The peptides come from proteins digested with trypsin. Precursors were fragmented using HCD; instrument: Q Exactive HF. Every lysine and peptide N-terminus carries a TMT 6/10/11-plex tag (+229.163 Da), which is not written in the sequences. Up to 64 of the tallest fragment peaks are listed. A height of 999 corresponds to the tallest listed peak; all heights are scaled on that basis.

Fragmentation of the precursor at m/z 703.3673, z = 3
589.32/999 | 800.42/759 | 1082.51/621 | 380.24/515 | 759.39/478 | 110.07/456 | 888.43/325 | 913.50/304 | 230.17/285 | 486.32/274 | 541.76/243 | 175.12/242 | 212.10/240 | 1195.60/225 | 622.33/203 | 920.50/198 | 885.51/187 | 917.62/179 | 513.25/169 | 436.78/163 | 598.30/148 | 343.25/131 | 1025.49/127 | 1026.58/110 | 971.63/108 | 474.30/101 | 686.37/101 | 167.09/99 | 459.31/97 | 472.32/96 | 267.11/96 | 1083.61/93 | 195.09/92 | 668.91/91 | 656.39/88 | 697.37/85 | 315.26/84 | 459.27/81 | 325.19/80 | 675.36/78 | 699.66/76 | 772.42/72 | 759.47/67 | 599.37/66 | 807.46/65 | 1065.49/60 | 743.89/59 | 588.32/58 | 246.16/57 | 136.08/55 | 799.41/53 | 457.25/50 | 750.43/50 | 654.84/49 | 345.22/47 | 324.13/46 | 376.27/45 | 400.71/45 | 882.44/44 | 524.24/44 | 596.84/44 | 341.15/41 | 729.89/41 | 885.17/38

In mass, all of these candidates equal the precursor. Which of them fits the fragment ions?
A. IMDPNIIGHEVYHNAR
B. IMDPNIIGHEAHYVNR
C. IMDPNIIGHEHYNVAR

C

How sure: 0.99
Annotated peaks: 175.12 -> y1; 246.16 -> y2; 345.22 -> y3; 459.27 -> y4; 622.33 -> y5; 759.39 -> y6; 888.43 -> y7; 1025.49 -> y8; 513.25 -> y8^2+; 1082.51 -> y9; 541.76 -> y9^2+; 1195.60 -> y10; 598.30 -> y10^2+; 654.84 -> y11^2+; 343.25 -> b1; 474.30 -> b2; 589.32 -> b3; 686.37 -> b4; 800.42 -> b5; 913.50 -> b6; 1026.58 -> b7; 1083.61 -> b8; 675.36 -> b10^2+; 743.89 -> b11^2+; 882.44 -> b13^2+; 1065.49 -> y9-NH3; 315.26 -> a1; 772.42 -> a5; 885.51 -> a6; 697.37 -> precursor-H2O^3+; 167.09 -> internal-GH-CO; 195.09 -> internal-GH; 212.10 -> internal-PN; 267.11 -> internal-HE; 324.13 -> internal-GHE; 325.19 -> internal-PNI; 110.07 -> imm(H); 136.08 -> imm(Y); 230.17 -> tag ion